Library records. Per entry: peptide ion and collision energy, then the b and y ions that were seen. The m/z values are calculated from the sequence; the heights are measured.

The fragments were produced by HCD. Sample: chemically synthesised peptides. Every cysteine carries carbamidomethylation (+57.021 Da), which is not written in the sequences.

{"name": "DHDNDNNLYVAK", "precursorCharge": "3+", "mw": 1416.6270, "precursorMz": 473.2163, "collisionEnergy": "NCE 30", "mzs": [147.113,218.150,240.644,253.093,299.099,317.218,356.120,368.120,413.142,480.282,482.163,593.366,597.190,707.409,711.233,825.276,938.360], "intensities": [549,829,20,340,70,699,30,170,120,999,240,290,370,90,340,480,30], "ann": ["y1","y2","y4^2","b2","b5^2","y3","b6^2","b3","b7^2","y4","b4","y5","b5","y6","b6","b7","b8"]}

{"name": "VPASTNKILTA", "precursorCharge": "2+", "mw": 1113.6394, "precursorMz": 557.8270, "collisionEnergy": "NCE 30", "mzs": [191.103,197.128,268.166,304.187,355.198,406.237,462.779,508.293,513.303,659.409,698.383,760.456,811.467,847.488,918.525,924.551,1015.578], "intensities": [370,170,80,50,30,60,60,999,70,40,70,50,120,140,170,160,60], "ann": ["y2","b2","b3","y3","b4","b8^2","b9^2","y10^2","b10^2","y6","b7","y7","b8","y8","y9","b9","y10"]}

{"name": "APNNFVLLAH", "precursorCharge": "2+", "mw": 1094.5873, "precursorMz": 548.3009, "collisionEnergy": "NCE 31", "mzs": [156.077,169.097,227.114,283.140,340.198,397.183,453.282,464.256,512.782,544.251,552.350,643.320,699.419,756.404,813.462,869.488,927.505,940.525,1024.557], "intensities": [799,160,370,50,220,90,330,20,999,80,340,50,190,50,170,50,260,20,20], "ann": ["y1","b2","y2","b3","y3","b4","y4","y8^2","y9^2","b5","y5","b6","y6","b7","y7","b8","y8","b9","y9"]}

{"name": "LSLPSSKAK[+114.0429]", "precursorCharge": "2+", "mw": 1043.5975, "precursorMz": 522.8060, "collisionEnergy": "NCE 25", "mzs": [201.123,314.207,366.206,422.748,466.264,547.320,634.352,731.405,784.456,844.489,931.521], "intensities": [110,20,400,250,30,20,60,999,20,90,80], "ann": ["b2","b3","y6^2","y7^2","y8^2","y4","y5","y6","b8","y7","y8"]}

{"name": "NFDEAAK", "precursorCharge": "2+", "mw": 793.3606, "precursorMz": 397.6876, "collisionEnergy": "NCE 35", "mzs": [147.113,218.150,289.187,418.230,533.257,680.325], "intensities": [999,529,430,480,669,140], "ann": ["y1","y2","y3","y4","y5","y6"]}

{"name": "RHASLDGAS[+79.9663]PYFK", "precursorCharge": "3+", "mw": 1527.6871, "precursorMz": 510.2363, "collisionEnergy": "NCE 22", "mzs": [147.113,183.106,226.622,283.164,340.677,365.204,369.188,396.670,404.707,425.181,452.236,482.694,539.236,554.297,565.320,618.271,680.347,691.798,721.296,737.369,792.333,808.406,849.354,964.381,1077.465], "intensities": [140,30,390,240,999,140,320,40,130,190,450,180,70,320,300,70,230,60,210,110,100,839,500,519,60], "ann": ["y1","b3^2","b4^2","b5^2","b6^2","b3","b7^2","y6^2","b8^2","y7^2","b4","y8^2","y9^2","y4","b5","y11^2","b6","b12^2","y5","b7","y6","b8","y7","y8","y9"]}

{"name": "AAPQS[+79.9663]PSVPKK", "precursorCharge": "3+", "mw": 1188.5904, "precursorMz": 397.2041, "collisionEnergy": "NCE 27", "mzs": [143.081,147.113,186.634,236.168,275.208,328.211,372.261,471.329,524.265,558.361,559.784,655.414,822.412], "intensities": [470,160,120,30,70,90,999,100,889,40,20,270,60], "ann": ["b2","y1","y3^2","y4^2","y2","y6^2","y3","y4","y9^2","y5","y10^2","y6","y7"]}

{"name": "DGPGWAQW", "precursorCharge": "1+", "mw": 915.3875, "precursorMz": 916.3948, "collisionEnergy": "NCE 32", "mzs": [327.130,333.156,513.209,584.246,712.305,744.346], "intensities": [450,310,839,999,210,539], "ann": ["b4","y2","b5","b6","b7","y6"]}

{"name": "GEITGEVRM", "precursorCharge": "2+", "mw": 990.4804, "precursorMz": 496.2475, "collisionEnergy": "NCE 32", "mzs": [150.058,187.071,300.155,306.159,346.673,401.203,403.215,405.228,534.270,591.292,692.340,805.424], "intensities": [10,290,70,40,20,70,20,190,60,599,999,230], "ann": ["y1","b2","b3","y2","y6^2","b4","y7^2","y3","y4","y5","y6","y7"]}